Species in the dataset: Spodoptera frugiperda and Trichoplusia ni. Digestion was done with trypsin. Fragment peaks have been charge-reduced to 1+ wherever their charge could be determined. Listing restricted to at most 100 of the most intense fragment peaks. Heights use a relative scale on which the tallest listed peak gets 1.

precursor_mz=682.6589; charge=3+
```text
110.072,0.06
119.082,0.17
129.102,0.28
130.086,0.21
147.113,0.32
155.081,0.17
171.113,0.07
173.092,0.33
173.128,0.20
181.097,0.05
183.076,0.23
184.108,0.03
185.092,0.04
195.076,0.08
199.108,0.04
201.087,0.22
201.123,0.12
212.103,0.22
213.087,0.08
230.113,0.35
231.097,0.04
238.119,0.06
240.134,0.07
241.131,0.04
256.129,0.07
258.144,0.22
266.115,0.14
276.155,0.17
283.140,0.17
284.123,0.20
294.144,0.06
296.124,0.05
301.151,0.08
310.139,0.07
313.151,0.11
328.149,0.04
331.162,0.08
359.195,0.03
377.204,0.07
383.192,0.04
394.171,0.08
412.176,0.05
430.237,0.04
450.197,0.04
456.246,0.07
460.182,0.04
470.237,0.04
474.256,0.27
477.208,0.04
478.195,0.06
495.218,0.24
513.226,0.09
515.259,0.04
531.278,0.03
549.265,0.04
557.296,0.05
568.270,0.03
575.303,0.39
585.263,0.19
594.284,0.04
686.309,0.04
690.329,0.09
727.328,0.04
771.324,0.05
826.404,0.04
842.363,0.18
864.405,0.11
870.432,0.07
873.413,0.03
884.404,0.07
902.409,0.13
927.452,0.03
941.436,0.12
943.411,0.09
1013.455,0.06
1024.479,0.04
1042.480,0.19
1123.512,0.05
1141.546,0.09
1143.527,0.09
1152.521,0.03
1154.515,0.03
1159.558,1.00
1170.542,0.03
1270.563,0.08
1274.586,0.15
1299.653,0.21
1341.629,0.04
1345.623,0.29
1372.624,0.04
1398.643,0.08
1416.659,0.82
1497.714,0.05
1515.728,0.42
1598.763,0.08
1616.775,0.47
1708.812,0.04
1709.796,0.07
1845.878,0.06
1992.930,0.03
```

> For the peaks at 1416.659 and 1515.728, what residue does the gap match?
The observed gap, 99.069, agrees with the residue mass of valine (V), 99.068.

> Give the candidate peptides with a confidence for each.
#1 EATQTVAADTRPDDTPTEK 99%

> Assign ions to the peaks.
- 1159.56: y10
- 1416.66: y13
- 1616.78: y15
- 1515.73: y14
- 575.30: y5
- 230.11: int(TQ)
- 173.09: a2
- 147.11: y1
- 1345.62: y12
- 129.10: y1-H2O
- 474.26: y4
- 183.08: b2-H2O
- 201.09: b2
- 258.14: y2-H2O
- 212.10: int(TQ-H2O)
- 130.09: y1-NH3
- 173.13: int(TV-CO)
- 284.12: b3-H2O
- 276.16: y2
- 283.14: int(ATQ-H2O)
- 1274.59: y11
- 902.41: y8
- 201.12: int(TV)
- 864.41: y16-NH3^2
- 313.15: int(TQT-H2O)
- 513.23: b5-H2O
- 1141.55: y10-H2O
- 690.33: y6
- 1598.76: y15-H2O
- 331.16: int(TQT)
- 1398.64: y13-H2O
- 213.09: int(PD)
- 301.15: int(ATQ)
- 171.11: int(VA)
- 456.25: y4-H2O
- 377.20: y3
- 884.40: y8-H2O
- 310.14: int(PTE-H2O)
- 1845.88: y17
- 181.10: int(TP-H2O)
- 557.30: y5-H2O
- 1497.71: y14-H2O
- 185.09: int(PD-CO)
- 727.33: b14-H2O^2
- 470.24: int(DTRP)
- 328.15: int(PTE)
- 231.10: int(TE)
- 199.11: int(TP)
- 359.20: y3-H2O

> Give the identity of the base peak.
It is y10 at m/z 1159.558: the last 10 residues (TRPDDTPTEK), charge 1+.